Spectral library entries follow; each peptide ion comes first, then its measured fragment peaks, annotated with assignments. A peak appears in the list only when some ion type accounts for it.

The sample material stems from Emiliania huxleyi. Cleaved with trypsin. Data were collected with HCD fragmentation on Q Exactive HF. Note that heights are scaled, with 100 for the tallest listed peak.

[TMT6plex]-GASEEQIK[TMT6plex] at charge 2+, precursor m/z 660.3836
230.170 100 whole tag
259.197 4 a1
287.192 14 b1
330.234 9 a2
358.229 8 b2
376.276 34 y1
445.261 6 b3
489.360 7 y2
546.309 4 a4
574.304 11 b4
617.418 7 y3
675.352 3 a5
703.347 8 b5
803.408 3 a6
831.405 13 b6
944.488 5 b7
Confidence in the match: very strong

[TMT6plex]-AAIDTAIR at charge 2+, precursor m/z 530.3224
112.087 6 immonium R-NH3
157.108 5 y1-H2O
157.134 9 internal AI-CO
158.093 20 y1-NH3
173.092 6 internal TA
175.119 95 y1
185.129 5 internal AI
230.170 59 whole tag
271.177 23 y2-NH3
273.213 16 a1
288.203 6 y2
301.208 32 b1
342.214 5 y3-NH3
344.250 11 a2
359.240 5 y3
372.245 44 b2
457.334 6 a3
460.288 100 y4
485.329 24 b3
600.356 72 b4
683.393 16 b5-H2O
701.403 30 b5
744.445 7 a6
754.430 8 b6-H2O
759.437 7 y7
772.440 23 b6
Confidence in the match: very strong

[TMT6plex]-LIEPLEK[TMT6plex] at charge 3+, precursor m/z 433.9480
102.055 6 immonium E
183.149 12 internal PL-CO
211.144 3 internal PL
230.170 100 whole tag
244.157 3 y2-H2O++
315.260 13 a1
343.254 37 b1
359.250 3 y1-NH3
376.276 44 y1
428.344 6 a2
456.339 29 b2
487.308 9 y2-H2O
505.319 30 y2
557.386 6 a3
567.370 3 b3-H2O
585.381 44 b3
618.403 5 y3
Confidence in the match: very strong

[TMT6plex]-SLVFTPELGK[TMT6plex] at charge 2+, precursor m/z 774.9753
120.081 10 immonium F
227.103 3 internal PE
230.171 100 whole tag
289.208 9 a1
317.203 28 b1
376.276 25 y1
402.292 11 a2
412.276 4 b2-H2O
430.287 31 b2
433.298 11 y2
501.360 7 a3
529.355 20 b3
546.382 7 y3
676.424 8 b4
772.477 10 y5
873.526 4 y6
Confidence in the match: very strong